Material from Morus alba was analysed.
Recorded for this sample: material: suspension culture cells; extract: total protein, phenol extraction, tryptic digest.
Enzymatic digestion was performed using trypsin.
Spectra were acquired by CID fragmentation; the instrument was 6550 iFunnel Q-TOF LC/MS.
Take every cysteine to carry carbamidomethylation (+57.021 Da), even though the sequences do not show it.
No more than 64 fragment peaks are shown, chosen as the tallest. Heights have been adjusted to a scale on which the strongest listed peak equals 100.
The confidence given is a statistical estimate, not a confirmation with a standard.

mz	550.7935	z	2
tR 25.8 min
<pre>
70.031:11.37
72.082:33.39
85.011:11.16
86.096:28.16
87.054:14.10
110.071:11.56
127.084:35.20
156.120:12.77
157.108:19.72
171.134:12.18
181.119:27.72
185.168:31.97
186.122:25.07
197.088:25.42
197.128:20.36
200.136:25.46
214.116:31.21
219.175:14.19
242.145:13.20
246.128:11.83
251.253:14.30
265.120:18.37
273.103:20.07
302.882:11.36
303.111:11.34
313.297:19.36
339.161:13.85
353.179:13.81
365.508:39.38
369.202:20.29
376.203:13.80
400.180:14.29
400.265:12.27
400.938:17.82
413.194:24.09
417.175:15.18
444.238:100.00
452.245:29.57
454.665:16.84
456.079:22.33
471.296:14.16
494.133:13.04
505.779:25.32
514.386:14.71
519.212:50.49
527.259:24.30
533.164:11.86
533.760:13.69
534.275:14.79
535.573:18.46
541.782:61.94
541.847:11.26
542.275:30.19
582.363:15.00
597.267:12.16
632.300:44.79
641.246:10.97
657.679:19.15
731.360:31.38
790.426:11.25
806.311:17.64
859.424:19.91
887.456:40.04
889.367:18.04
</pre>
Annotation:
ion	m/z
y8++	444.24
p-H2O++	541.78
y8	887.46
V immonium	72.08
b2	214.12
p-NH3++	542.28
b2-NH3	197.09
a2	186.12
y1-H2O	157.11
internal PFGD	417.18
y4	471.30
N immonium	87.05
y3	400.27
y7	790.43
Sequence: VNPFGDAKPR, probable
Mods: none; Chemical formula: C49H77N15O14; Monoisotopic mass: 1099.5774 Da; Precursor error: -4.5 ppm; Source protein: GDSL esterase/lipase (L484_027679, W9RCN6); Position in protein: 291-300; Order not shown by the fragments: V1-N2, F4-D6, K8-R10